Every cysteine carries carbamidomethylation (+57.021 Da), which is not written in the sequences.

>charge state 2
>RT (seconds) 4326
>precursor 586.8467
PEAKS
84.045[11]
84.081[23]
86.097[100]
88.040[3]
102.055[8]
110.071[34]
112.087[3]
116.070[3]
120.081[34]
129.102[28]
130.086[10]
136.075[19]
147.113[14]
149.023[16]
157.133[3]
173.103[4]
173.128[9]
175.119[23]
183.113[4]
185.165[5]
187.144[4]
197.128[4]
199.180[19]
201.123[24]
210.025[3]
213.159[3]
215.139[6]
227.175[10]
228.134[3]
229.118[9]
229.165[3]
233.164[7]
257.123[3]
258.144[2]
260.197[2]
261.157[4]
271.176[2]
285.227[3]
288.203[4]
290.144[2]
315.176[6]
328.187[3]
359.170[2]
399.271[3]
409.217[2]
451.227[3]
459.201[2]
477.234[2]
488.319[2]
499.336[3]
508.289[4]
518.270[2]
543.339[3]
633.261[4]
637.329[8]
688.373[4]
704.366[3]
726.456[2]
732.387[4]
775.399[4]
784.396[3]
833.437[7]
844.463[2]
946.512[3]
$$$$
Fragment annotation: 84.045 (imm(E-H2O)); 84.081 (imm(K-NH3)); 86.097 (imm(L/I)); 102.055 (imm(E)); 129.102 (y1-H2O); 130.086 (y1-NH3); 147.113 (y1); 199.180 (a2); 227.175 (b2); 257.123 (int(NAA)); 260.197 (y2); 732.387 (y7); 833.437 (y8); 946.512 (y9)
Candidate: LLITSENAALK (99%)
Modifications: none | Molecular formula: C52H93N13O17 | Precursor error: -2.0 ppm | Intensity explained: 44% | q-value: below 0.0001

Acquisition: Origin (species): Schistosoma mansoni. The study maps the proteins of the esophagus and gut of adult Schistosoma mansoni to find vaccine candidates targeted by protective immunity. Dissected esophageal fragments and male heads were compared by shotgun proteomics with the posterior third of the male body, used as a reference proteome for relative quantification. Protease for the digest: trypsin.